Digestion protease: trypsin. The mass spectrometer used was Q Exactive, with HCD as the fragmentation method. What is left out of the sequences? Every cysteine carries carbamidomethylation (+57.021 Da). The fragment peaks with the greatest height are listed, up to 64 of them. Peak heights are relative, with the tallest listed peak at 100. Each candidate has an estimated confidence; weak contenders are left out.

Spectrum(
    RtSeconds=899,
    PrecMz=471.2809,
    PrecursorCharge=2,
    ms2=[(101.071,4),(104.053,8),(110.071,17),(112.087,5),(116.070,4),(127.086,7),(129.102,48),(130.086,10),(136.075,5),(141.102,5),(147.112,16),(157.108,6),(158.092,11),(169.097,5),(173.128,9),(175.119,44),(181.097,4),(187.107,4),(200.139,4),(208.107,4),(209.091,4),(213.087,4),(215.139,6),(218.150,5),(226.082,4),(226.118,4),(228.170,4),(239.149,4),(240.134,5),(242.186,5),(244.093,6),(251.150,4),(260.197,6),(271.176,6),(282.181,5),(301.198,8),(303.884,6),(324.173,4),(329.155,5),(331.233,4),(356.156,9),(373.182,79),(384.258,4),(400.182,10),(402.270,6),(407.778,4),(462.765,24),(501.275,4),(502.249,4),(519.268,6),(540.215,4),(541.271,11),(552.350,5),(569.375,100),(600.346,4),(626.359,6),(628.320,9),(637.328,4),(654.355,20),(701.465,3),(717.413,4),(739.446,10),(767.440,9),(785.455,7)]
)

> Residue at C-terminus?
Arginine, written R.

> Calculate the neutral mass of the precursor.
Using (m/z − 1.00728) × 2, the mass is 940.547 Da.

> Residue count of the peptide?
8 residues in total.

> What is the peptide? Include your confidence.
RTDPALLR, probability 0.99

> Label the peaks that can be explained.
[(175.119, "y1 +R"), (569.375, "y5"), (785.455, "y7 +TD"), (373.182, "b3 +RTD"), (541.271, "b5 +PA"), (654.355, "b6 +L"), (767.440, "b7 +L"), (157.108, "y1-H2O"), (158.092, "y1-NH3"), (271.176, "y2-NH3"), (384.258, "y3-NH3"), (552.350, "y5-NH3"), (356.156, "b3-NH3"), (637.328, "b6-NH3"), (626.359, "a6"), (739.446, "a7"), (462.765, "precursor-NH3++"), (141.102, "int(PA-CO)"), (169.097, "int(PA)"), (213.087, "int(DP)"), (282.181, "int(PAL)"), (112.087, "immonium R-NH3")]